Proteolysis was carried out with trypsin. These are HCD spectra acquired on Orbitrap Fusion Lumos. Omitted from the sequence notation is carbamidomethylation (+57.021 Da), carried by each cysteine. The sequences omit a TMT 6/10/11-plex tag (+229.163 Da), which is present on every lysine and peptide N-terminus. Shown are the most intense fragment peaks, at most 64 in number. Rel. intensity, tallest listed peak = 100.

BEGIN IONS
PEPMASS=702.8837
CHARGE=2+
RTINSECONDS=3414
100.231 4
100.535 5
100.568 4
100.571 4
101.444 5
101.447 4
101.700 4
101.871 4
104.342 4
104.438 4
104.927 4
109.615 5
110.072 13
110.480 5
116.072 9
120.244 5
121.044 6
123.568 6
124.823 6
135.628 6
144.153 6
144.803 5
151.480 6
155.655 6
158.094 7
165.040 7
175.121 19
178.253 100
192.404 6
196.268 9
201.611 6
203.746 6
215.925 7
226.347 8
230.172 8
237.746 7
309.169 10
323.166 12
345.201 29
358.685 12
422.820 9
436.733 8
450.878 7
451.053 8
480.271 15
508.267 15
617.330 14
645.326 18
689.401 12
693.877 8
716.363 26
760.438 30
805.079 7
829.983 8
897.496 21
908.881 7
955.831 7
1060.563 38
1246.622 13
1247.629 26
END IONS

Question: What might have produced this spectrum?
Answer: DYHAVGTSGIR [firm]

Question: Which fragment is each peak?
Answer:
* 110.07 = Imm-H
* 158.09 = y1-NH3
* 175.12 = y1
* 230.17 = intact tag
* 345.20 = b1
* 436.73 = b6 2+
* 480.27 = a2
* 508.27 = b2
* 617.33 = a3
* 645.33 = b3
* 689.40 = y7
* 693.88 = p-H2O 2+
* 716.36 = b4
* 760.44 = y8
* 897.50 = y9
* 1060.56 = y10

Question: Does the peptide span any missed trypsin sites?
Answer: Missed sites: 0.

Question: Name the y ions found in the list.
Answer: y1, y7, y8, y9 and y10.